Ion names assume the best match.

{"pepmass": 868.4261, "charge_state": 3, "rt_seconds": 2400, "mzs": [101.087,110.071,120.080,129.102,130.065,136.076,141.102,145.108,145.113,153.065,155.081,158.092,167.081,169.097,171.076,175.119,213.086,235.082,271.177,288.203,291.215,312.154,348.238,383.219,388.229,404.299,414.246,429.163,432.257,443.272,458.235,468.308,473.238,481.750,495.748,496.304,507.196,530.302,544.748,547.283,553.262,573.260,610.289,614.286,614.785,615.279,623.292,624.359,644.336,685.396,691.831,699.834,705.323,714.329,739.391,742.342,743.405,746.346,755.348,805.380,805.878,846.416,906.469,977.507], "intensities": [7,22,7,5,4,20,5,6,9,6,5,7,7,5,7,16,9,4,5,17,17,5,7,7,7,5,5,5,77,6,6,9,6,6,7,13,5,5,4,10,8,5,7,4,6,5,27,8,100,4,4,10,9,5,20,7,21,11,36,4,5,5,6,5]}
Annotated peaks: 175.119 is y1, 432.257 is y4, 547.283 is y5, 644.336 is y6, 743.405 is y7, 906.469 is y8, 977.507 is y9, 383.219 is b2, 496.304 is b3, 624.359 is b4, 739.391 is b5, 495.748 is b7++, 553.262 is b8++, 158.092 is y1-NH3, 414.246 is y4-H2O, 544.748 is b8-NH3++, 573.260 is b9-NH3++, 623.292 is b10-H2O++, 755.348 is b12-H2O++, 805.380 is b13-NH3++, 468.308 is a3, 213.086 is PD internal, 312.154 is VPD internal, 110.071 is immonium H, 136.076 is immonium Y, 145.108 is cleaved tag, 805.878 is b13-NH3++ iso1
Interpretation: [iTRAQ4plex]-THIQDNHDGTYTVAYVPDVTGR (0.99)
PTMs: an iTRAQ 4-plex tag on the N-terminus; Explained intensity: 65%; Backbone bonds with an ion: 13 of 21; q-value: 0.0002; From protein: Filamin-A (FLNA, P21333); Location: 1594-1615; Measured neutral mass: 2602.256 Da

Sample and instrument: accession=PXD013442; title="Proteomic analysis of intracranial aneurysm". The sample was obtained from Homo sapiens. Experimental condition: material: brain vessel tissue; groups in itraq mix: control and three intracranial aneurysm subgroups (pooled). Cleavage enzyme: trypsin. The instrument was LTQ Orbitrap, and the fragmentation method was HCD.